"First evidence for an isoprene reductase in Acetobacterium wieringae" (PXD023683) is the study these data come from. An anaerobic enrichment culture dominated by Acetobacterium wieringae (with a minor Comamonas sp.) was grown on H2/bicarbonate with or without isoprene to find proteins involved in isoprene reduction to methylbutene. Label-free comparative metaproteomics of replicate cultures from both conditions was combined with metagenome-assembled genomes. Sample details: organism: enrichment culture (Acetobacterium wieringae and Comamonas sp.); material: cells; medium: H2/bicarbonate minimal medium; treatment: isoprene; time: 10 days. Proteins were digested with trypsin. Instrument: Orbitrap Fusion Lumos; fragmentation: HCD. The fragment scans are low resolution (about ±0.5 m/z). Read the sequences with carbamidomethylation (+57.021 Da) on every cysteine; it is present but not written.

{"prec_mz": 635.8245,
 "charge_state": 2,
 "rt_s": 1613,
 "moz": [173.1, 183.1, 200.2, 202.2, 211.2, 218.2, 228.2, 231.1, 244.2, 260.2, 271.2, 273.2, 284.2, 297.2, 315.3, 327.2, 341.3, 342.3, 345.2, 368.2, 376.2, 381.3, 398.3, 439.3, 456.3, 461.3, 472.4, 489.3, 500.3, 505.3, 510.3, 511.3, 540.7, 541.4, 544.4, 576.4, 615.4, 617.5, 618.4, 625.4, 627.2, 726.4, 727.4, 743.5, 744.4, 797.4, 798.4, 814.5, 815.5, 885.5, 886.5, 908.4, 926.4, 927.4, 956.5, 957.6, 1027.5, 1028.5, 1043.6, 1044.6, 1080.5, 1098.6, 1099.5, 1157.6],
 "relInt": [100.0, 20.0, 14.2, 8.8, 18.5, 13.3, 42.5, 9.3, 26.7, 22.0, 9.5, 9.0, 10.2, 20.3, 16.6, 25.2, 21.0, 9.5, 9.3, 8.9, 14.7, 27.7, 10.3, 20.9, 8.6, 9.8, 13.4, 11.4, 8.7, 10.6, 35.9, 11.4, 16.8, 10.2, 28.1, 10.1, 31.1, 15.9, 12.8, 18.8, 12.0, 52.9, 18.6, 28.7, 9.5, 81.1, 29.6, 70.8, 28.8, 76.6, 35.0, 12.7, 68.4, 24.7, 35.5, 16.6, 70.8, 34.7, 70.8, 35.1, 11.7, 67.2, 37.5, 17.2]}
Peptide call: LNSAAAQAYYAK (secure, 99%)
Modifications: none; Chemical formula: C57H87N15O18; Precursor mass error: -0.7 ppm; Cleavages seen: 10 of 11; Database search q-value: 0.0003; Order not shown by the fragments: A11-K12
Matched peaks: 885.5 y8+, 814.5 y7+, 1043.6 y10+, 726.4 y6-NH3+, 228.2 b2+, 510.3 b6-H2O+, 956.5 y9+, 1044.6 y10+ 13C, 886.5 y8+ 13C, 615.4 y5+, 815.5 y7+ 13C, 743.5 y6+, 544.4 y4+, 381.3 y3+, 439.3 b5-H2O+, 297.2 b3-H2O+, 211.2 b2-NH3+, 1157.6 y11+, 315.3 b3+, 957.6 y9+ 13C, 200.2 a2+ or y2-H2O+, 218.2 y2+, 744.4 y6+ 13C, 368.2 b4-H2O+, 500.3 a6+